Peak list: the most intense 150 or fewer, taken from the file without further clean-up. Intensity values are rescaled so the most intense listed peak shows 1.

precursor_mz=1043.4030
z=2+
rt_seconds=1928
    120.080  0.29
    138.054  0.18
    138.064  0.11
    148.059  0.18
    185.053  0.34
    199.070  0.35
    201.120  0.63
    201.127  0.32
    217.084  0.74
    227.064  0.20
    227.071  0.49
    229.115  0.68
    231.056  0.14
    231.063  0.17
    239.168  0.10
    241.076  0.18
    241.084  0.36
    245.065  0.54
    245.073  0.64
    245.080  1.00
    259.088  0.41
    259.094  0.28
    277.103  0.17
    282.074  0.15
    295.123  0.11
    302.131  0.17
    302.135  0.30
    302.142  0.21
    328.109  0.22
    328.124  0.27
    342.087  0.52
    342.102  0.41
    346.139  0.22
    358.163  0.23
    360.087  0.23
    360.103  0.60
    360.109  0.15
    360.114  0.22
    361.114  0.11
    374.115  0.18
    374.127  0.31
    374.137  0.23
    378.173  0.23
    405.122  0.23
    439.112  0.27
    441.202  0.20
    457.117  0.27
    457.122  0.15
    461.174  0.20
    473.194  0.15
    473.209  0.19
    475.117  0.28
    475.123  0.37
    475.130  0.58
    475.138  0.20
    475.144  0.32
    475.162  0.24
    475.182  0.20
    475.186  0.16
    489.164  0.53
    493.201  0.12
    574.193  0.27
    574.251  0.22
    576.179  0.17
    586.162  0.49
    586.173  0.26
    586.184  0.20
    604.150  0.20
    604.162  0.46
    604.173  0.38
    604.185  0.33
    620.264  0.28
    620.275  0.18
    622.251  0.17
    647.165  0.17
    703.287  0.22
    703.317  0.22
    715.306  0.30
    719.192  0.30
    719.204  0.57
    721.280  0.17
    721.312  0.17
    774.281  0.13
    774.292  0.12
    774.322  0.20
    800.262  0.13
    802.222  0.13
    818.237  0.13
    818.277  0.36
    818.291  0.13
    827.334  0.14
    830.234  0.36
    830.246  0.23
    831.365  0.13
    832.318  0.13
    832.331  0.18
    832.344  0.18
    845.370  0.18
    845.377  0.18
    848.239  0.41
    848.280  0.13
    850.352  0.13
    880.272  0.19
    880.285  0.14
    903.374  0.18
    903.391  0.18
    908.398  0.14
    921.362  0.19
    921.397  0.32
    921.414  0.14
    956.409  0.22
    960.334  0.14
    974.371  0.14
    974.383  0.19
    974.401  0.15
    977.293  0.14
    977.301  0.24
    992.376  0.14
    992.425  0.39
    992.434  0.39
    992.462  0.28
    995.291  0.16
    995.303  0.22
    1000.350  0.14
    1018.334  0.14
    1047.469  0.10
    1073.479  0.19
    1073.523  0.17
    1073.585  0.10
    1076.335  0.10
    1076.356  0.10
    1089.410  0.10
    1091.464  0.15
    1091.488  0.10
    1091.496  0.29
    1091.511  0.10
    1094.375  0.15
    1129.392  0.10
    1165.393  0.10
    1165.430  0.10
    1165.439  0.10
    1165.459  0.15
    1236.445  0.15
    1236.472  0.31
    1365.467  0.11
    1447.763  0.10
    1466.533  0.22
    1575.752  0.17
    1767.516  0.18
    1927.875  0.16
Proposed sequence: DLEDFTEAAVDEDDEDEE
Confidence: 99%
Could also be: none close
PTMs: none
Precursor mass error: +10.0 ppm
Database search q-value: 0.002
Source protein: Amyloid beta precursor like protein 2 (APLP2, Q06481)
Location: 245-262
Measured neutral mass: 2084.791 Da
Fragment annotation: 120.080 imm F, 148.059 y1, 201.120 a2, 229.115 b2, 259.094 y2-H2O, 277.103 y2, 302.135 TEA internal, 358.163 b3, 360.103 DED internal, 374.115 y3-H2O, 374.127 EDE internal, 378.173 FTE internal, 473.194 b4, 475.130 DEDD internal, 493.201 EDFT internal, 620.264 b5, 703.287 b6-H2O, 721.312 b6, 832.331 b7-H2O, 850.352 b7, 880.272 y7, 903.374 b8-H2O, 921.397 b8, 974.383 b9-H2O, 977.301 y8-H2O, 992.425 b9, 995.291 y8, 1073.479 b10-H2O, 1076.356 y9-H2O, 1091.496 b10, 1094.375 y9, 1165.393 y10, 1236.472 y11, 1365.467 y12, 1466.533 y13

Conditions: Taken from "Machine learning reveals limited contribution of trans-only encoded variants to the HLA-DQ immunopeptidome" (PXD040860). The sample derives from Homo sapiens. Sample conditions: run type: fraction series; strain: IHW09063; material: HLA-homozygous B lymphoblastoid cells; medium: RPMI with 15% fetal bovine serum and sodium pyruvate; extract: HLA-DQ-bound peptides (SPVL3 antibody affinity eluate); fraction: RP-HPLC fraction 22. The spectra come from peptides that were not subjected to protease digestion. The mass spectrometer was TripleTOF 5600.